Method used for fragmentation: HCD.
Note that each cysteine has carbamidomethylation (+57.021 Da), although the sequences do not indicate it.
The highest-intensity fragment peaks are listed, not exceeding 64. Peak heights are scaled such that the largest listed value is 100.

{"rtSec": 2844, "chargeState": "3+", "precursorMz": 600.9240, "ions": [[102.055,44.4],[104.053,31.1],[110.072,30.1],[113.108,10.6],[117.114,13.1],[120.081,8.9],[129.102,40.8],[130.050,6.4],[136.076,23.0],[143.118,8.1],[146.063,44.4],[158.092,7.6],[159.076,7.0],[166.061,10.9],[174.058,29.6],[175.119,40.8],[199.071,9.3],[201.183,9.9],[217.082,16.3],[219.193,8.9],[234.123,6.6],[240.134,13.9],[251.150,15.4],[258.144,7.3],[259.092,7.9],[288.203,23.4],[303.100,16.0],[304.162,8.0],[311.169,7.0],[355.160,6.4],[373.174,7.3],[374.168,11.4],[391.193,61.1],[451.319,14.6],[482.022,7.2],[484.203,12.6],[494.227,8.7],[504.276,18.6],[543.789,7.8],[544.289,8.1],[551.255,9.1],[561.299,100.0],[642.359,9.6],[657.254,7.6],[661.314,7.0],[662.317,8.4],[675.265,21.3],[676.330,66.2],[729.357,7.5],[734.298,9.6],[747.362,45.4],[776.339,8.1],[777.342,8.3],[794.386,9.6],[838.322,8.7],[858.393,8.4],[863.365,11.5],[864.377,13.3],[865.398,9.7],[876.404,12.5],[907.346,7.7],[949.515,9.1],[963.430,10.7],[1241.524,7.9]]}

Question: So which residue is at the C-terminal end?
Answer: Arginine (R)

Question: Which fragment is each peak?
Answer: 102.055 [Imm-E], 104.053 [Imm-M], 136.076 [Imm-Y], 146.063 [a1], 158.092 [y1-NH3], 174.058 [b1], 175.119 [y1], 199.071 [int(SE-H2O)], 217.082 [int(SE)], 240.134 [int(EK-H2O)], 258.144 [int(EK)], 259.092 [int(EE)], 303.100 [b2], 304.162 [y2], 355.160 [int(EKD-H2O)], 373.174 [int(EKD)], 374.168 [y3-NH3], 391.193 [y3], 494.227 [int(KDYS)], 504.276 [y4], 561.299 [y5], 657.254 [b5-H2O], 675.265 [b5], 676.330 [y6], 729.357 [y7-H2O], 747.362 [y7], 838.322 [b6], 858.393 [y8-H2O], 876.404 [y8], 907.346 [b7-H2O], 963.430 [y9], 1241.524 [y11]

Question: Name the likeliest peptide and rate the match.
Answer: [+42.0106]-MEEKDYSEADGLSER [0.99]

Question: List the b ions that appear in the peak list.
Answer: b1, b2, b5 and b6.

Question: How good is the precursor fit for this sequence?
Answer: m/z calculated: 600.9246. Resulting error: -1.0 ppm.

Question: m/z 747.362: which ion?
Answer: The peak at m/z 747.362 is the ion y7, which here means the last 7 residues (ADGLSER), charge 1+.

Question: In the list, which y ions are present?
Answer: y1, y2, y3, y4, y5, y6, y7, y8, y9 and y11.